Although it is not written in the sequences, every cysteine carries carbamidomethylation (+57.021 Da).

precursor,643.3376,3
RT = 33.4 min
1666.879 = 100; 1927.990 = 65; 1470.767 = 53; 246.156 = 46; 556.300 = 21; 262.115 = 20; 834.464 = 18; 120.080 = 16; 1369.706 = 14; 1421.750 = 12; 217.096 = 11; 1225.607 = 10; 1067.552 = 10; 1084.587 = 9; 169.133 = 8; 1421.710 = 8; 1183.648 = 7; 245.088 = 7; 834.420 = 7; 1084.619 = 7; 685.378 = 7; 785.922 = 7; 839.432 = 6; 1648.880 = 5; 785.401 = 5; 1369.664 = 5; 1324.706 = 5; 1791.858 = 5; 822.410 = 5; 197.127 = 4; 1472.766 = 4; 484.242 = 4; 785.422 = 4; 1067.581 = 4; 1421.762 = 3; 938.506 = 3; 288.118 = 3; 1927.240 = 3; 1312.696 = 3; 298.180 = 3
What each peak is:
* 246.16 = y2
* 1084.59 = y9
* 1183.65 = y10
* 1312.70 = y11
* 1369.71 = y12
* 1470.77 = y13
* 785.42 = y14++
* 1666.88 = y15
* 556.30 = y15+++
* 262.12 = b2
* 1067.55 = y9-NH3
* 1648.88 = y15-H2O
* 245.09 = b2-NH3
* 1927.99 = precursor
* 169.13 = internal PV-CO
* 197.13 = internal PV
* 288.12 = internal TGE
* 484.24 = internal PVTGE
* 120.08 = F immonium
* 785.92 = y14++ 13C
Potential peptides:
1. FNPVTGEVPPRYPLDAR (firm)
Formula: C88H134N24O25 | Precursor mass error: -2.2 ppm | Matched intensity: 76%

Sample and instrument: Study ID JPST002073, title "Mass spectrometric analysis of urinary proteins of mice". Sampled organism(s): Mus musculus. The study identifies urinary proteins that rise when proximal tubular endocytic uptake via megalin is lost. Urine from conditional megalin knockout mice was compared with control mice, and urine from cilastatin-treated C57BL/6J mice with vehicle-treated mice, with four mice per group and two injections per sample. Digestion enzyme: trypsin. Instrument used: TripleTOF 5600.